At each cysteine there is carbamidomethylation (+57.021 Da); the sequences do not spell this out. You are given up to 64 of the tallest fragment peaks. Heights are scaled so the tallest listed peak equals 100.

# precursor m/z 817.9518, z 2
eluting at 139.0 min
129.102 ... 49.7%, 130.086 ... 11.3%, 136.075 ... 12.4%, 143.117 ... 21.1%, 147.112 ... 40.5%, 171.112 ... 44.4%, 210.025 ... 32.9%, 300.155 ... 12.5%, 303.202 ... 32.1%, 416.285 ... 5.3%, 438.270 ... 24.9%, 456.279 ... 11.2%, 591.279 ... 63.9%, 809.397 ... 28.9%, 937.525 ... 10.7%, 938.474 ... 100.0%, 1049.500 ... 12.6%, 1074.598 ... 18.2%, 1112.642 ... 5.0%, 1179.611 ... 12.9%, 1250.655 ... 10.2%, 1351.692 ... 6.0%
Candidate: AVLTAIQPHLPESMK, confident, 99%
Chemical formula: C73H123N19O21S
Calculated mass: 1633.8862 Da
Share of listed intensity explained: 72%
Bonds covered: 7 of 14
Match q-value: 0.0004
Neutral mass: 1633.889 Da
Order not shown by the fragments: A1-V2, I6-Q7, P8-L10, P11-M14
Fragment assignments:
129.102 ... 49.7% "y1-H2O", 130.086 ... 11.3% "y1-NH3", 136.075 ... 12.4% "?", 143.117 ... 21.1% "a2", 147.112 ... 40.5% "y1", 171.112 ... 44.4% "b2", 210.025 ... 32.9% "?", 300.155 ... 12.5% "?", 303.202 ... 32.1% "?", 416.285 ... 5.3% "?", 438.270 ... 24.9% "b5-H2O", 456.279 ... 11.2% "b5", 591.279 ... 63.9% "y5", 809.397 ... 28.9% "?", 937.525 ... 10.7% "?", 938.474 ... 100.0% "y8", 1049.500 ... 12.6% "y9-NH3", 1074.598 ... 18.2% "?", 1112.642 ... 5.0% "?", 1179.611 ... 12.9% "y10", 1250.655 ... 10.2% "y11", 1351.692 ... 6.0% "y12"

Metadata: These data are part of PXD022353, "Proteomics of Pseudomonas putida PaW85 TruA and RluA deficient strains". The sample derives from Pseudomonas putida KT2440. Conditions of this sample: strain: PaW85 (KT2440 isogenic); material: whole cells; genotype: wild type; medium: M9 glucose + casamino acids; time: mid-log phase. The peptides come from proteins digested with trypsin. Run on LTQ Orbitrap XL.